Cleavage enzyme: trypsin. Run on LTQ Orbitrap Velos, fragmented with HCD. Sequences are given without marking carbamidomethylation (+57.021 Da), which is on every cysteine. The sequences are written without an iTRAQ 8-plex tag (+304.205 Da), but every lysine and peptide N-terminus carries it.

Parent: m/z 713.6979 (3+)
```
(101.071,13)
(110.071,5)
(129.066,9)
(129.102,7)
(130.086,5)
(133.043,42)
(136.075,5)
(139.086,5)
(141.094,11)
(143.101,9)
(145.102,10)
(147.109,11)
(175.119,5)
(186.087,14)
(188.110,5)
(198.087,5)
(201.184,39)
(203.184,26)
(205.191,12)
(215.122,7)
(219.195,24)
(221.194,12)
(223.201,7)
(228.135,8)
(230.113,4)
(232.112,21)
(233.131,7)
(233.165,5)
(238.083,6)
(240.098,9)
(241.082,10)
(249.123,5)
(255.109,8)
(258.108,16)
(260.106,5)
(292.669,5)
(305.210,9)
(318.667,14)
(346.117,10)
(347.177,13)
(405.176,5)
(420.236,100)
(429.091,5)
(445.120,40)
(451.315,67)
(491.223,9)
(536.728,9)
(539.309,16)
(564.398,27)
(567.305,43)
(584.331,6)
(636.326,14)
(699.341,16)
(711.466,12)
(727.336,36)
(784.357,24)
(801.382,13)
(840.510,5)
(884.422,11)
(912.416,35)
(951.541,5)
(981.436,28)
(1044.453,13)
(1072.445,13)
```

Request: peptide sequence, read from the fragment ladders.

A precursor at m/z 713.6979 with charge 3+ means a neutral mass of 2138.072 Da.

y ions read from the C-terminal end; the starting point is water plus a proton (19.018):
y1 451.315: +432.297 = K(+304.21)
y2 564.398: +113.083 = L/I
y3 711.466: +147.068 = F
y4 840.510: +129.044 = E
From the last y ion to the intact peptide (MH+): 1298.57 = an open gap

b series, read from the N-terminus, starting from a proton (1.007):
b1 420.236: +419.229 = D with the terminal +304.21
b2 567.305: +147.069 = F
b3 727.336: +160.031 = C(+57.02)
b4 784.357: +57.021 = G
b5 912.416: +128.059 = Q
b6 1072.445: +160.029 = C(+57.02)

Between the cleavages of b 1072.445 and y 840.510, by the precursor mass: 227.13 = perhaps A + R, or L/I + N, or Q + V (order unknown)

Sequence with mass gaps: DFCGQC(227.13 Da)EFLK. L is written for L/I.

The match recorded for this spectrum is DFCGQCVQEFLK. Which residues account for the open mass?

227.13 Da is VQ, whose residues add up to 227.127.
Whole peptide: calculated 2138.075 Da, measured 2138.072.

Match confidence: 0.99
Annotated peaks: 101.071 Q immonium, 133.043 C(cam) immonium, 186.087 internal GQ, 228.135 internal VQ, 230.113 internal QE-CO, 232.112 internal CV-CO, 240.098 internal QE-H2O, 258.108 internal QE, 260.106 internal CV, 305.210 cleaved tag, 346.117 internal CGQ, 405.176 internal QEF, 420.236 b1, 451.315 y1, 539.309 a2, 564.398 y2, 567.305 b2, 699.341 a3, 711.466 y3, 727.336 b3, 784.357 b4, 840.510 y4, 884.422 a5, 912.416 b5, 951.541 y5-NH3, 1044.453 a6, 1072.445 b6